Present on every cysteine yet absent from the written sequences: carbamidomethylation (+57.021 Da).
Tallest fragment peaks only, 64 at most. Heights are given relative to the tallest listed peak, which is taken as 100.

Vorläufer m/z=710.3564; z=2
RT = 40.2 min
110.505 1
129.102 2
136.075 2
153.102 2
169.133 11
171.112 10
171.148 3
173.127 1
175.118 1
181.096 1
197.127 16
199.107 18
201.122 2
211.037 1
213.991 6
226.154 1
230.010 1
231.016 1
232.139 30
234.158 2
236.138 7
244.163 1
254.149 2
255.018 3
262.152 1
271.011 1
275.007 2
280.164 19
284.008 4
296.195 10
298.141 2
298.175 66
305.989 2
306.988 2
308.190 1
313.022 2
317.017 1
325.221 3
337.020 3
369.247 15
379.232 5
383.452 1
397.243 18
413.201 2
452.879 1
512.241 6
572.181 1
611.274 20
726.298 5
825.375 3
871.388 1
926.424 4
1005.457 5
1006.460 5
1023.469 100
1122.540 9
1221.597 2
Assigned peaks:
y(1) +R 175.118
y(2) +G 232.139
y(5) +TYD 611.274
y(6) +D 726.298
y(7) +V 825.375
y(8) +T 926.424
y(9) +P 1023.469
y(9) 2+ 512.241
y(10) +V 1122.540
y(11) +V 1221.597
b(2) +TP 199.107
b(3) +V 298.175
b(4) +V 397.243
y(9)-H2O 1005.457
b(2)-H2O 181.096
b(3)-H2O 280.164
b(4)-H2O 379.232
a(2) 171.112
a(4) 369.247
internal PV-CO 169.133
internal TV-CO 173.127
internal PV 197.127
internal TV 201.122
internal PVV 296.195
internal PTVD 413.201
imm. Y 136.075
y(9)-H2O isotope 1006.460
Rank 1: TPVVPTVDTYDGR
Confidence: high, 99%
Elemental formula: C62H98N16O22; Share of listed intensity explained: 86%; Bonds covered: 9 of 12; Species: Homo sapiens

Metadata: In terms of species, the sample is from Homo sapiens. How were the ions fragmented? By HCD.